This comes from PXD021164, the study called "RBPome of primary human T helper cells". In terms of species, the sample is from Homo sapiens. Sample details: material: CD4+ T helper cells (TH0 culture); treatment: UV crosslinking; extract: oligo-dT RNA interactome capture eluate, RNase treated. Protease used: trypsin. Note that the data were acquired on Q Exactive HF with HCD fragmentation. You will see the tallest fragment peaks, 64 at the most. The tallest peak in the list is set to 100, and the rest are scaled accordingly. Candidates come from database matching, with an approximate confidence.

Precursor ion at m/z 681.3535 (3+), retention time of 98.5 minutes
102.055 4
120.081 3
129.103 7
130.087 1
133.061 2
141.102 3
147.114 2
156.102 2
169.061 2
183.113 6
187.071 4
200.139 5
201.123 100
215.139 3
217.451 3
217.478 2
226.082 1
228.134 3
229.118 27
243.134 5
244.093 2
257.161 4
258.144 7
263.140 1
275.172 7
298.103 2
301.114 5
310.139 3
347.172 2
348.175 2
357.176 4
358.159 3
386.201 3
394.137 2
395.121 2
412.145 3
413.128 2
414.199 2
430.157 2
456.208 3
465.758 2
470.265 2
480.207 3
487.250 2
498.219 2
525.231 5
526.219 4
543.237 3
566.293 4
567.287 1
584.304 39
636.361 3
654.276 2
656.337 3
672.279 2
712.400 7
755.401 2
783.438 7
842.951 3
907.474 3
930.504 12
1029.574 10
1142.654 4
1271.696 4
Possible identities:
* DLEGENIEIVFAKPPDQK, probability 0.99
PTMs: none; Elemental formula: C91H144N22O31; Theoretical neutral mass: 2041.0368 Da; Backbone bonds with an ion: 12 of 17; Protein: Heterogeneous nuclear ribonucleoprotein Q (SYNCRIP, O60506)
What each peak is:
  102.055 imm. E
  120.081 imm. F
  129.103 y1-H2O
  130.087 y1-NH3
  147.114 y1
  169.061 int EG-H2O
  187.071 int EG
  200.139 int AK
  201.123 a2
  215.139 int LE-CO
  226.082 int EN-H2O
  228.134 int NI
  229.118 b2
  243.134 int LE
  244.093 int EN
  257.161 y2-H2O
  258.144 y2-NH3
  275.172 y2
  301.114 int GEN
  310.139 int PPD
  357.176 int ENI
  358.159 b3
  414.199 int GENI
  430.157 int EGEN
  465.758 y8 2+
  470.265 int NIEI
  487.250 y4
  526.219 b5-H2O
  566.293 y5-H2O
  584.304 y5
  636.361 y11 2+
  712.400 y6
  783.438 y7
  842.951 y15 2+
  907.474 y16 2+
  930.504 y8
  1029.574 y9
  1142.654 y10
  1271.696 y11